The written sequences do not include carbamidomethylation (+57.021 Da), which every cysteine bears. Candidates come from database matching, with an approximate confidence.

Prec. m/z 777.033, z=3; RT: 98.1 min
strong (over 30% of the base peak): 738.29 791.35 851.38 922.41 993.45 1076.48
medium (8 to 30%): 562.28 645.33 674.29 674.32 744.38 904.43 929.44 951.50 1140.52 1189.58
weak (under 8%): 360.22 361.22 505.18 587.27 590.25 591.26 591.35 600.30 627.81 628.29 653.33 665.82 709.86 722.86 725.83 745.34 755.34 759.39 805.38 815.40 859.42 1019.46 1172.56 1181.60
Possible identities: {"MPASFGM[+15.9949]IAAFLGDLDNSDGVGK": "60%", "M[+15.9949]PASFGMIAAFLGDLDNSDGVGK": "35%"}
Too few site-determining ions to place the modification firmly.
Measured neutral mass: 2328.077 Da
Annotated peaks (top candidate): {"y4+": 360.22, "y6+": 562.28, "y8+": 791.35, "y9+": 904.43, "y10+": 1019.46, "y11+": 1076.48, "b6+": 591.26, "b7+": 738.29, "b8+": 851.38, "b9+": 922.41, "b10+": 993.45, "b11+": 1140.52, "b7-CH4SO+": 674.29}

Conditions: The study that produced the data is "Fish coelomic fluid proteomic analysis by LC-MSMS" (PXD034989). Proteolytic enzyme: trypsin. The mass spectrometer was timsTOF Pro.